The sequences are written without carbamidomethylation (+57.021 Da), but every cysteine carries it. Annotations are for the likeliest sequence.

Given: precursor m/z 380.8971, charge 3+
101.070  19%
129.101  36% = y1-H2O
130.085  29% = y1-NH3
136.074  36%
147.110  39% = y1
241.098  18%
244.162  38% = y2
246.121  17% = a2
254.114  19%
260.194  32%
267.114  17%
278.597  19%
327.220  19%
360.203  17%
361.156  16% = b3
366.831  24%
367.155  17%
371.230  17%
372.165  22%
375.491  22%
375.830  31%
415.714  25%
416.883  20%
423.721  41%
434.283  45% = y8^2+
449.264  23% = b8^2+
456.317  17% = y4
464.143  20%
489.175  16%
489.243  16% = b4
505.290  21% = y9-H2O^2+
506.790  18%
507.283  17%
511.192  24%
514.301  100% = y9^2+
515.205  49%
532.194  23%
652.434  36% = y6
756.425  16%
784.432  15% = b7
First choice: ICSKPVVLPK (prob. 0.99)
Formula: C52H93N13O13S | Monoisotopic mass: 1139.6737 Da | Error: -3.7 ppm | Share of listed intensity explained: 43% | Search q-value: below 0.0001 | Source protein: DNA-dependent protein kinase catalytic subunit (PRKDC, P78527) | Taxon: Homo sapiens | Observed mass: 1139.669 Da | Residues the ladder does not order: P5-V6

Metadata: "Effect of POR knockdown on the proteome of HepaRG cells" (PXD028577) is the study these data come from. Origin (species): Homo sapiens. The sample: strain: HepaRG; material: differentiated HepaRG cells. Protease: trypsin. Instrument = 6550 iFunnel Q-TOF LC/MS.